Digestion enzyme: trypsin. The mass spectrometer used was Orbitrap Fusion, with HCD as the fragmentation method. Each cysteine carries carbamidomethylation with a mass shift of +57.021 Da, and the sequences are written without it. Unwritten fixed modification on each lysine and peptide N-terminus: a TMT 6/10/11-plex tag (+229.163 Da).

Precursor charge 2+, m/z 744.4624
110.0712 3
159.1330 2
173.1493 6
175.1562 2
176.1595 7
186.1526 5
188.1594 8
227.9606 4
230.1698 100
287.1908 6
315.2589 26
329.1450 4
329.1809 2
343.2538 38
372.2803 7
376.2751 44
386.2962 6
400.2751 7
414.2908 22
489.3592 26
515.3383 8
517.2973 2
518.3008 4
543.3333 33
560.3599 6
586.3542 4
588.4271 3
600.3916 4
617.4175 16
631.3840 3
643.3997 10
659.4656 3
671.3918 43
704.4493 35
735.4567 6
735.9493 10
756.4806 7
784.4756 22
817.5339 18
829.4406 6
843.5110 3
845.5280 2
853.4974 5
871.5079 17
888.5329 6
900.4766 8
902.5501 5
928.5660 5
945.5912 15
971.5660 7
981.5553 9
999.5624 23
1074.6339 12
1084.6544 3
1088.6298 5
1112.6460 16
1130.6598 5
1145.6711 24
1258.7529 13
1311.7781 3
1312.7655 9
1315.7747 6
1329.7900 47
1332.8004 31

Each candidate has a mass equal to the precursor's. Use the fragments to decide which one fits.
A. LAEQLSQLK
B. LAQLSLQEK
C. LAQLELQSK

A
The number of matched b and y ions is 16 for A, 6 for B and 8 for C.

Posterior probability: 99%
Labelled peaks: 376.2751 [y1]; 489.3592 [y2]; 617.4175 [y3]; 704.4493 [y4]; 817.5339 [y5]; 945.5912 [y6]; 1074.6339 [y7]; 1145.6711 [y8]; 343.2538 [b1]; 414.2908 [b2]; 543.3333 [b3]; 671.3918 [b4]; 784.4756 [b5]; 871.5079 [b6]; 999.5624 [b7]; 1112.6460 [b8]; 600.3916 [y3-NH3]; 928.5660 [y6-NH3]; 853.4974 [b6-H2O]; 981.5553 [b7-H2O]; 315.2589 [a1]; 386.2962 [a2]; 515.3383 [a3]; 643.3997 [a4]; 756.4806 [a5]; 843.5110 [a6]; 971.5660 [a7]; 1084.6544 [a8]; 735.4567 [parent-H2O²⁺]; 735.9493 [parent-NH3²⁺]; 329.1450 [int AEQ]; 329.1809 [int QLS]; 230.1698 [intact tag]